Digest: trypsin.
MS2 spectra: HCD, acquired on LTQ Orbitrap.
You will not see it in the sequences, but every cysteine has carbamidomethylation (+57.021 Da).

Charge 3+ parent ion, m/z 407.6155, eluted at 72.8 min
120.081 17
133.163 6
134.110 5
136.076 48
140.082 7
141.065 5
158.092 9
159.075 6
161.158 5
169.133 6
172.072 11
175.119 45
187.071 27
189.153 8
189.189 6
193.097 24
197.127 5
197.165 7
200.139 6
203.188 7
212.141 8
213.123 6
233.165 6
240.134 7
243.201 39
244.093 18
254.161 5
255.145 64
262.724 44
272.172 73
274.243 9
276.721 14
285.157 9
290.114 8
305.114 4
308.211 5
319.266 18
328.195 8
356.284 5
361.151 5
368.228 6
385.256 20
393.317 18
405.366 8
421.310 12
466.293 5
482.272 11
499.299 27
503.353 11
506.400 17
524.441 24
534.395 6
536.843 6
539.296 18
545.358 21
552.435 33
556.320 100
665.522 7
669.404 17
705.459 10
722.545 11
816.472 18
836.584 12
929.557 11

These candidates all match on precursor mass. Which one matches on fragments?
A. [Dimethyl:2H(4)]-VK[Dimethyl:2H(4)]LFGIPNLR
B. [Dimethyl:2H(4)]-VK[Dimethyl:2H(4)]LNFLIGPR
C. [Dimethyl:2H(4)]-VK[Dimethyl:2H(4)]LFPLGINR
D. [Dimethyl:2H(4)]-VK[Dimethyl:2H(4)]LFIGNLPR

(D)
Count of matched b and y ions: 11 for A, 7 for B, 9 for C and 16 for D.

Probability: 0.90
Peaks accounted for: 120.081 (imm F), 158.092 (y1-NH3), 172.072 (int. GN), 175.119 (y1), 203.188 (b3 2+), 254.161 (y2-H2O), 255.145 (y2-NH3), 272.172 (y2), 274.243 (int. K[Dimethyl:2H(4)]L), 276.721 (b4 2+), 285.157 (int. IGN), 368.228 (y3-NH3), 385.256 (y3), 405.366 (b3), 421.310 (int. K[Dimethyl:2H(4)]LF), 482.272 (y4-NH3), 499.299 (y4), 524.441 (a4), 534.395 (int. K[Dimethyl:2H(4)]LFI), 536.843 (y9-NH3 2+), 539.296 (y5-NH3), 545.358 (y9 2+), 552.435 (b4), 556.320 (y5), 665.522 (b5), 669.404 (y6), 722.545 (b6), 816.472 (y7), 836.584 (b7), 929.557 (y8)